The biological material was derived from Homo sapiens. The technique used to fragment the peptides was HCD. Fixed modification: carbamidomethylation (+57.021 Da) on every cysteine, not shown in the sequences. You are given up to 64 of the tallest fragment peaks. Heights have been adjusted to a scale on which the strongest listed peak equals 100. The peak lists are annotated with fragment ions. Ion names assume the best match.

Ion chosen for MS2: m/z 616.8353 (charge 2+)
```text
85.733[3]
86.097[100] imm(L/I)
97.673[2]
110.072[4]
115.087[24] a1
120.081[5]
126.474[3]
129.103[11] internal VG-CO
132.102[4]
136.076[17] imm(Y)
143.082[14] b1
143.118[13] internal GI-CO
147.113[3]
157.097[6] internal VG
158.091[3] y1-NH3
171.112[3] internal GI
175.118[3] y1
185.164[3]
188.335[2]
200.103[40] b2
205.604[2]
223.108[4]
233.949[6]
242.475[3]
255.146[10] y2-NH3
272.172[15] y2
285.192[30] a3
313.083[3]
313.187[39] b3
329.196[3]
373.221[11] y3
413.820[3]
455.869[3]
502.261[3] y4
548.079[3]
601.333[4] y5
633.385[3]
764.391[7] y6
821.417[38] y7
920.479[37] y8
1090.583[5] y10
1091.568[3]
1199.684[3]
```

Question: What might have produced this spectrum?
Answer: (carb)-VGIVGYVETPR [firm, 99%]

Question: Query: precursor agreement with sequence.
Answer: The calculated m/z is 616.8353, so the error is 0.0 ppm.

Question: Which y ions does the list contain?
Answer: y1, y2, y3, y4, y5, y6, y7, y8 and y10.

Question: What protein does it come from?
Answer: Large ribosomal subunit protein uL3 (RPL3, P39023), residues 87 to 97.

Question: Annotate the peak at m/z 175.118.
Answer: The annotation at m/z 175.118 is y1, which stands for the last residue (R), charge 1+.